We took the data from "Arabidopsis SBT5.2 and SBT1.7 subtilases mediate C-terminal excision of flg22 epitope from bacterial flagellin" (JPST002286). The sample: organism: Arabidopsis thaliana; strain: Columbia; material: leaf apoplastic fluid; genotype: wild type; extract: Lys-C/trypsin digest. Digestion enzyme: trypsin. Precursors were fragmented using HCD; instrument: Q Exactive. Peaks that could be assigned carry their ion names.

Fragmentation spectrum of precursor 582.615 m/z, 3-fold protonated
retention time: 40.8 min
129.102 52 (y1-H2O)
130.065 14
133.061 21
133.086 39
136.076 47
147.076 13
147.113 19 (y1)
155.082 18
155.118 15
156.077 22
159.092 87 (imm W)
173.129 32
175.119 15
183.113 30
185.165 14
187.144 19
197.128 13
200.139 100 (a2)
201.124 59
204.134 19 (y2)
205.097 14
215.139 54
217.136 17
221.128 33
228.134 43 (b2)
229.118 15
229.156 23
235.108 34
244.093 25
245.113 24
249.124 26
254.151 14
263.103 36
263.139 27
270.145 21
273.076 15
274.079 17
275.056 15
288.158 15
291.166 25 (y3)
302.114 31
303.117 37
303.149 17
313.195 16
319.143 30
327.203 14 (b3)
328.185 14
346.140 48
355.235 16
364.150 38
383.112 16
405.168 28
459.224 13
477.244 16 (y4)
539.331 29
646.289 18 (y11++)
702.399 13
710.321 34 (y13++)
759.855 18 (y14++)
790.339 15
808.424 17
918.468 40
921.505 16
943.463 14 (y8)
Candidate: NLVGASC[Carbamidomethyl]TSHELWSGK
Match confidence: very strong, 99%
Modifications: carbamidomethylation on C7
Molecular formula: C74H116N22O25S
Intensity explained: 27%
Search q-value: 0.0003
Residues whose order the peaks leave open: N1-L2, G4-A5, S6-T8, S9-L12